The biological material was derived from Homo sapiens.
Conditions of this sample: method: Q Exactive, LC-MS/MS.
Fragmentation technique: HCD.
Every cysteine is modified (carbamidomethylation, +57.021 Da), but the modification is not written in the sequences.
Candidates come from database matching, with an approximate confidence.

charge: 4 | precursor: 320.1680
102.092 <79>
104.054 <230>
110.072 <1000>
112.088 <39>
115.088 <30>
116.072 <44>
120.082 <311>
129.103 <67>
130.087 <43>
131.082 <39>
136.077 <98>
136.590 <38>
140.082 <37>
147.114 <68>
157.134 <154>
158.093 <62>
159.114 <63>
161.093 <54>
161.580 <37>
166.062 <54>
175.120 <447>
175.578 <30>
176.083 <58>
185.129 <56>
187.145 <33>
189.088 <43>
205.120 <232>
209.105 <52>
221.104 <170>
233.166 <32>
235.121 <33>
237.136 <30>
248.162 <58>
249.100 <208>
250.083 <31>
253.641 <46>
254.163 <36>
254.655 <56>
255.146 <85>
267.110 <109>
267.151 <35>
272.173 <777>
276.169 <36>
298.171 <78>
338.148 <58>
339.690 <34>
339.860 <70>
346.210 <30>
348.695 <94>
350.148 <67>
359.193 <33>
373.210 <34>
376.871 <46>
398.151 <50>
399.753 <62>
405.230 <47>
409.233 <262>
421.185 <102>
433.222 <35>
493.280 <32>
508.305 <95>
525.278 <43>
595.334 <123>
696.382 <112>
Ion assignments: 175.120 (y1), 272.173 (y2), 136.590 (y2^2), 409.233 (y3), 205.120 (y3^2), 508.305 (y4), 254.655 (y4^2), 595.334 (y5), 298.171 (y5^2), 696.382 (y6), 348.695 (y6^2), 339.860 (y9^3), 398.151 (b3), 158.093 (y1-NH3), 254.163 (y2-H2O), 255.146 (y2-NH3), 339.690 (y6-H2O^2), 157.134 (internal AL-CO), 161.093 (internal TS-CO), 185.129 (internal AL), 189.088 (internal TS), 209.105 (internal HA), 235.121 (internal HP), 237.136 (internal VH), 249.100 (internal EH-H2O), 267.110 (internal EH), 338.148 (internal EHA), 373.210 (internal ALTS), 104.054 (imm. M), 110.072 (imm. H), 112.088 (imm. R-NH3)
Candidate: MEHALTSVHPR
Chance of being right: 0.99
Monoisotopic mass: 1276.6346 Da; Bond coverage: 8 of 10; Protein match: 17-beta-hydroxysteroid dehydrogenase type 6 (HSD17B6, O14756); Position in protein: 268-278; Species: Homo sapiens; Neutral mass: 1276.643 Da